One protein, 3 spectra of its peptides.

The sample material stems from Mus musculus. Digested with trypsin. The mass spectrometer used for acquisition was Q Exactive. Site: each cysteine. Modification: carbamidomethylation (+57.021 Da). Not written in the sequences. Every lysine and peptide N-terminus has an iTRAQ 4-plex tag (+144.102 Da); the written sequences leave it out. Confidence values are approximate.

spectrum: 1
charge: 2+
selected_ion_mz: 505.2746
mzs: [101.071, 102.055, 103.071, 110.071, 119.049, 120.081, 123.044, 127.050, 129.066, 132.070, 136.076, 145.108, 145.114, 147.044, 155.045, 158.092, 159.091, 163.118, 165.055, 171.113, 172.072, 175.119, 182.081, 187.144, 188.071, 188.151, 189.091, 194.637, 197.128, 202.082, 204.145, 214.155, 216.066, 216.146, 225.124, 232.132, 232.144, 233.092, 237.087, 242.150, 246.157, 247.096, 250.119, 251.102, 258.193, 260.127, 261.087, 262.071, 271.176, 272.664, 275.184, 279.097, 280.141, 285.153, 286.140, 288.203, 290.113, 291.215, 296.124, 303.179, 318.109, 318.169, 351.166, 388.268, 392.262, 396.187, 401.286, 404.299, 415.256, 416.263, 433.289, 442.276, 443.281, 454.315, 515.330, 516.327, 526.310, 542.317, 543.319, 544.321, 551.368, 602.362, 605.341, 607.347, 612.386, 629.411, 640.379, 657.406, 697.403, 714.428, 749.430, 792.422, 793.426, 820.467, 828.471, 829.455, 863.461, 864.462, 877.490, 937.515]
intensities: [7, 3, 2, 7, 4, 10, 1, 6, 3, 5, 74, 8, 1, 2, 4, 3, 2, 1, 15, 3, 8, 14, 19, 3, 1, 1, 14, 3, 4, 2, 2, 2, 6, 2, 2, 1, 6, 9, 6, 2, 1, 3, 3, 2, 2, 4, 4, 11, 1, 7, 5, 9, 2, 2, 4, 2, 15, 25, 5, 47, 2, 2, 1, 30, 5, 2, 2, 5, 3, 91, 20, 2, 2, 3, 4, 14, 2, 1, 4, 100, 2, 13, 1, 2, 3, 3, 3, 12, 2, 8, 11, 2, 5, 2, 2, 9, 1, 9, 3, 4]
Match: SAIQLGNY (prob. 99%)
Interpreted peaks:
  544.32 b4
  416.26 b3
  136.08 imm(Y)
  303.18 b2
  388.27 a3
  182.08 y1
  516.33 a4
  657.41 b5
  279.10 y2-NH3
  714.43 b6
  172.07 int GN
  145.11 intact tag
  101.07 imm(Q)
  232.14 b1
  275.18 a2
  296.12 y2
  171.11 int LG
  629.41 a5
  640.38 b5-NH3
  828.47 b7
  242.15 int IQ
  697.40 b6-NH3
  214.16 int IQ-CO
  204.15 a1
  526.31 b4-H2O

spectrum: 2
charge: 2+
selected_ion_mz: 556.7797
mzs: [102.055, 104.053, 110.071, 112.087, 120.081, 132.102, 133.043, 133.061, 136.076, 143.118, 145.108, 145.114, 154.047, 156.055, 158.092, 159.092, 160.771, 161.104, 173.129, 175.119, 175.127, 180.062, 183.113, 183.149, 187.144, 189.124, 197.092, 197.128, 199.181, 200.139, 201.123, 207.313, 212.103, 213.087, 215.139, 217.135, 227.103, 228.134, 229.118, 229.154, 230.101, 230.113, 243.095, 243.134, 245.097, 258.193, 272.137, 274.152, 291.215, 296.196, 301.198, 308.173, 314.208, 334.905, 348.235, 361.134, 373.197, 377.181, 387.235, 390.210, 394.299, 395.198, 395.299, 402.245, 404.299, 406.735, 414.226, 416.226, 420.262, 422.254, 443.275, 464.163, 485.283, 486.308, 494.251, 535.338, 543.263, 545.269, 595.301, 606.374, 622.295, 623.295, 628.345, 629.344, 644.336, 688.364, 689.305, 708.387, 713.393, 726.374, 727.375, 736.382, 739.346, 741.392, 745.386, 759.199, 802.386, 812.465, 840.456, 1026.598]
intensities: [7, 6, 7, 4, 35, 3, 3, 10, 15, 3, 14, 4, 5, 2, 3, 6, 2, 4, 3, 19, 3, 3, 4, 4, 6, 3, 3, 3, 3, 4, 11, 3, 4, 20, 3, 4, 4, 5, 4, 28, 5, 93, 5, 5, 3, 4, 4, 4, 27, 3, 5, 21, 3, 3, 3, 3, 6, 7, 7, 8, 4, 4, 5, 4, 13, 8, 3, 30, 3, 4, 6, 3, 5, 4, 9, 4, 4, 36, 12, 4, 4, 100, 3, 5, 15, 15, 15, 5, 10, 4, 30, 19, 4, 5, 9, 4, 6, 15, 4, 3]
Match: YWEIFPN (prob. 95%)
Interpreted peaks:
  623.30 b3
  230.11 y2
  120.08 imm(F)
  308.17 b1
  213.09 y2-NH3
  736.38 b4
  136.08 imm(Y)
  145.11 intact tag
  595.30 a3
  133.06 y1
  494.25 b2
  102.06 imm(E)
  377.18 y3
  159.09 imm(W)
  708.39 a4
  212.10 y2-H2O

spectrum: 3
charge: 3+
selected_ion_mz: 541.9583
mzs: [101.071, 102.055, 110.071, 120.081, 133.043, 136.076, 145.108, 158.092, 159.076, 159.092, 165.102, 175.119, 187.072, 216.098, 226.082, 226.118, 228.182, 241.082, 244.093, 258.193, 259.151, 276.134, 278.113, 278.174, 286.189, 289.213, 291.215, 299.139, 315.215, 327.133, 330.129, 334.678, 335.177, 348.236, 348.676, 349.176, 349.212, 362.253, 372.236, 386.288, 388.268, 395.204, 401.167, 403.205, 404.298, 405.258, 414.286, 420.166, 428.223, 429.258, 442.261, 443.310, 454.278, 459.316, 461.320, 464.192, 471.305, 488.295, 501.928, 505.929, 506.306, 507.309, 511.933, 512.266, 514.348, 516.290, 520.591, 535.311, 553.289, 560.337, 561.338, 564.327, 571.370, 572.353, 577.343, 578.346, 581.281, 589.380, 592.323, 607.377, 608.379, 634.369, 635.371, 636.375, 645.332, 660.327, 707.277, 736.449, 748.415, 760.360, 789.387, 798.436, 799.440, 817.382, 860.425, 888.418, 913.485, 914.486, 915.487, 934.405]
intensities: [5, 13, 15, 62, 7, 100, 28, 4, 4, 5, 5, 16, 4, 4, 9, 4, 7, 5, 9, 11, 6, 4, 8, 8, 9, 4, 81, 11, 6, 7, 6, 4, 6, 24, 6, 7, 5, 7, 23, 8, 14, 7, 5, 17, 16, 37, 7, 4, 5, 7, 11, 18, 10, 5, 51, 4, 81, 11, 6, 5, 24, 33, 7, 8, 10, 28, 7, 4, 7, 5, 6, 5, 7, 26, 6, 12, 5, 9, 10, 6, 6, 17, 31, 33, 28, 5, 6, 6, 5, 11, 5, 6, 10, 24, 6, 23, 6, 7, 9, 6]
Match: NSGIEN(+0.98)GAFQGLK (prob. 99%)
Interpreted peaks:
  291.22 y1
  120.08 imm(F)
  461.32 y3
  516.29 b4
  645.33 b5
  145.11 intact tag
  572.35 y4-NH3
  817.38 b7
  888.42 b8
  443.31 y3-H2O
  403.21 b3
  404.30 y2
  102.06 imm(E)
  488.30 a4
  760.36 b6
  244.09 int N(+0.98)GA
  589.38 y4
  386.29 y2-H2O
  571.37 y4-H2O
  736.45 y5
  860.43 a8
  259.15 b1
  789.39 a7
  101.07 imm(Q)
  276.13 int GAF

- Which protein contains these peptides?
  Decorin (Dcn, P28654).

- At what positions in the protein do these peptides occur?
  NSGIENGAFQGLK (183-195), YWEIFPN (331-337), SAIQLGNY (346-353).

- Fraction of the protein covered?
  They account for 28 of the protein's 354 residues (8%).